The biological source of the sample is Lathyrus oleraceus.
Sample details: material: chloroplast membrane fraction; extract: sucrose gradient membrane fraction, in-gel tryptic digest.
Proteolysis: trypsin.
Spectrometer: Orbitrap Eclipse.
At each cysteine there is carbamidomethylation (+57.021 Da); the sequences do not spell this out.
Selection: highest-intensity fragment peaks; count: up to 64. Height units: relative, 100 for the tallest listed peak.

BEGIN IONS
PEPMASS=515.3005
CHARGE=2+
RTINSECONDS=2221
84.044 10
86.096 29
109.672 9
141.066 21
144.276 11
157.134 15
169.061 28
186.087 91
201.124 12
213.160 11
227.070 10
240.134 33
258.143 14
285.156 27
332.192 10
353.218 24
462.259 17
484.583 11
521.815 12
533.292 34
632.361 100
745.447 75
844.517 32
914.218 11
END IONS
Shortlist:
1. ANVIVASVEK: very high, 99%
Precursor error: -0.2 ppm | Share of listed intensity explained: 72% | Species: Pisum sativum | Neutral mass: 1028.586 Da | Residues the ladder does not order: A1-N2, S7-K10
Peak labels: y4+ at 462.26, y5+ at 533.29, y6+ at 632.36, y7+ at 745.45, y8+ at 844.52, b2+ at 186.09, b3+ at 285.16, y2-H2O+ at 258.14, b2-NH3+ at 169.06, internal-VI at 213.16, Imm-E-H2O at 84.04, Imm-L/I at 86.10